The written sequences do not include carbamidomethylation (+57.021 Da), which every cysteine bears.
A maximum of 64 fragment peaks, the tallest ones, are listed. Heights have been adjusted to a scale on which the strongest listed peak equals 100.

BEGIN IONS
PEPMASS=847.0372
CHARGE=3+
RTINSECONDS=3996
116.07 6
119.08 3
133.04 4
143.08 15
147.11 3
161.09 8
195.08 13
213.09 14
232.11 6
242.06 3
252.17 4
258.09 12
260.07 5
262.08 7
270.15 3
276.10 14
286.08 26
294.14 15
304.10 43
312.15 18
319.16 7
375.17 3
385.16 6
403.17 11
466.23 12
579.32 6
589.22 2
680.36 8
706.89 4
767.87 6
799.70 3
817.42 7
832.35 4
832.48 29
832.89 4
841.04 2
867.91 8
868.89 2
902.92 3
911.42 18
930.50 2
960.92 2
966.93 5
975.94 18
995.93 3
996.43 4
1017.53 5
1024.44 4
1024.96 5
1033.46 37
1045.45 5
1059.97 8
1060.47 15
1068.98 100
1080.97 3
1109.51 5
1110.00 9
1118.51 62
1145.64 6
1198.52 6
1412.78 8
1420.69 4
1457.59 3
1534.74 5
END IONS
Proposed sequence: (+42.01)-TCVADESAENCDKSLHTLFGDK
Match confidence: almost certain, 99%
Molecular formula: C104H163N29O41S2 | Precursor error: -4.1 ppm | Matched intensity: 71% | Species: Homo sapiens | Precursor neutral mass: 2538.090 Da
Explained peaks: 116.07 a1, 133.04 immonium C(cam), 147.11 y1, 276.10 a2, 286.08 b2-H2O, 304.10 b2, 319.16 y3, 375.17 a3, 385.16 b3-H2O, 403.17 b3, 466.23 y4, 579.32 y5, 589.22 b5, 680.36 y6, 767.87 y13++, 817.42 y7, 841.04 parent-H2O+++, 867.91 y15++, 902.92 y16-NH3++, 911.42 y16++, 930.50 y8, 966.93 y17-H2O++, 975.94 y17++, 1017.53 y9, 1024.44 y18-H2O++, 1024.96 y18-NH3++, 1033.46 y18++, 1059.97 y19-H2O++, 1060.47 y19-NH3++, 1068.98 y19++, 1109.51 y20-H2O++, 1110.00 y20-NH3++, 1118.51 y20++, 1145.64 y10, 1198.52 y21++, 1420.69 y12, 1534.74 y13

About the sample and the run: The specimen is from Homo sapiens. Proteolytic enzyme: trypsin. Fragmented by HCD.